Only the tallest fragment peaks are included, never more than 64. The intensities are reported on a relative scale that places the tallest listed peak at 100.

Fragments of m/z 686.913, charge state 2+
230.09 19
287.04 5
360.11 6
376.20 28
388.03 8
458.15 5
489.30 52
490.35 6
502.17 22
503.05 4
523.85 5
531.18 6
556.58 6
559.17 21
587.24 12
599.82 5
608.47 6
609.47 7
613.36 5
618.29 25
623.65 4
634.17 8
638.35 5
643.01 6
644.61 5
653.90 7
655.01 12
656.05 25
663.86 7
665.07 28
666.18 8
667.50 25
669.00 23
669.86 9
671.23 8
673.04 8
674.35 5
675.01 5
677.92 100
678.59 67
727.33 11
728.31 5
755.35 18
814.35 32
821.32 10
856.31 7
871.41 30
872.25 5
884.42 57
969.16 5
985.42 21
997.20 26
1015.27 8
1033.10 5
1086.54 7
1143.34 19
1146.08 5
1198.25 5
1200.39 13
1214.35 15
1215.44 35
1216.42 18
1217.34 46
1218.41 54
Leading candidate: [+229.1629]-GTNGPVELK[+229.1629]
Assignment confidence: 99%
Lower-ranked matches: none found
Molecular formula: C55[13C]8H107N13[15N]2O18
Share of listed intensity explained: 44%
Bond coverage: 7 of 8
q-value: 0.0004
Source protein: Caspase-3 (Casp3, P70677)
Residues: 129-137
Species: Mus musculus
Neutral mass: 1371.811 Da
Peptide ends: one end was not made by the enzyme
Order taken from the database: P5-V6
Annotation: b1+ 287.04, a2+ 360.11, y1+ 376.20, b2+ 388.03, y2+ 489.30, y2+ 13C 490.35, b3+ 502.17, b3+ 13C 503.05, a4+ 531.18, b4+ 559.17, y3+ 618.29, b5-H2O+ 638.35, precursor-H2O++ 677.92, a6+ 727.33, b6+ 755.35, y5+ 814.35, a7+ 856.31, y6+ 871.41, y6+ 13C 872.25, b7+ 884.42, y7+ 985.42, y8+ 1086.54

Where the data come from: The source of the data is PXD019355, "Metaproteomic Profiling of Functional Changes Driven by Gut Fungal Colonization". Species sampled: Mus musculus. Proteins were subjected to digestion with trypsin. Spectra were recorded on Orbitrap Fusion Lumos using CID fragmentation. Fragment masses are of low resolution, good to about 0.5 m/z.